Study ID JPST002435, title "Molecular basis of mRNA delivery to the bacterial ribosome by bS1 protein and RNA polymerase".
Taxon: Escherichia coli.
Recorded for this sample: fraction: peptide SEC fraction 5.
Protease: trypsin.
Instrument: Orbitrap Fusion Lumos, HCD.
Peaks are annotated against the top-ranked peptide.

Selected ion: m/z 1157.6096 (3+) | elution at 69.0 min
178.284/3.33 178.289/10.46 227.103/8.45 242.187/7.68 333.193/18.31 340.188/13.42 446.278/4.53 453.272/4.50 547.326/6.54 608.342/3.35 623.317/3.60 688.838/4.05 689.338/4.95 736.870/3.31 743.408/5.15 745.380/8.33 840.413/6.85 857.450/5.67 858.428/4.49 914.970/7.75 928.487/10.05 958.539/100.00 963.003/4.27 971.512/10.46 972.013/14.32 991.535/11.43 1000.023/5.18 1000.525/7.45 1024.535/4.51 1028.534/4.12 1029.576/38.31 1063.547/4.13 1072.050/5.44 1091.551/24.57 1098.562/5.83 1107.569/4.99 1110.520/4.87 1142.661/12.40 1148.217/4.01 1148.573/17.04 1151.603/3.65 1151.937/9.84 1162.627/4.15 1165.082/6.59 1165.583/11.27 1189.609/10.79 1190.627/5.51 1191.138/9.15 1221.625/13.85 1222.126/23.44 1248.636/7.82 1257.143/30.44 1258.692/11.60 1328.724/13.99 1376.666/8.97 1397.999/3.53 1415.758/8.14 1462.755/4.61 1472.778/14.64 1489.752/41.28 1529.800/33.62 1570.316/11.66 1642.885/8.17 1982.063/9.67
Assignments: 333.193 (y2 +WK) | 446.278 (y3 +I) | 547.326 (y4 +T) | 958.539 (y8) | 1029.576 (y9 +A) | 1142.661 (y10 +L) | 1328.724 (y12 +AD) | 1415.758 (y13 +S) | 1472.778 (y14 +G) | 1529.800 (y15 +G) | 1642.885 (y16 +L) | 1982.063 (y19 +PEL) | 991.535 (y19^2) | 1190.627 (y23^2) | 743.408 (b7) | 857.450 (b8 +N) | 928.487 (b9 +A) | 1091.551 (b10 +Y) | 1148.573 (b11 +G) | 623.317 (b12^2 +P) | 1376.666 (b13 +M) | 688.838 (b13^2) | 1489.752 (b14 +L) | 745.380 (b14^2) | 858.428 (b16^2 +PE) | 914.970 (b17^2 +L) | 971.512 (b18^2 +L) | 1000.023 (b19^2 +G) | 1028.534 (b20^2 +G) | 1072.050 (b21^2 +S) | 1107.569 (b22^2 +A) | 1165.082 (b23^2 +D) | 1221.625 (b24^2 +L) | 1257.143 (b25^2 +A) | 1462.755 (b29^2) | 736.870 (b14-17^2) | 963.003 (b18-17^2) | 1098.562 (b22-18^2) | 1248.636 (b25-17^2) | 1151.603 (precursor-18^3) | 1151.937 (precursor-17^3) | 227.103 (internal-PE) | 340.188 (internal-LPE) | 453.272 (internal-LPEL) | 689.338 (b13^2 isotope) | 972.013 (b18^2 isotope) | 1000.525 (b19^2 isotope) | 1165.583 (b23^2 isotope) | 1191.138 (y23^2 isotope) | 1222.126 (b24^2 isotope)
Proposed peptide: KASQNTLNAYGPMLPELLGGSADLAPSNLTIWK
Reliability: very strong, 99%
Molecular formula: C155H248N40O48S; Mass error: +4.4 ppm; Matched intensity: 88%; Bonds covered: 21 of 32; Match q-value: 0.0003; From protein: Transketolase 2 (tktB, P33570); Taxon: Escherichia coli; Observed mass: 3469.807 Da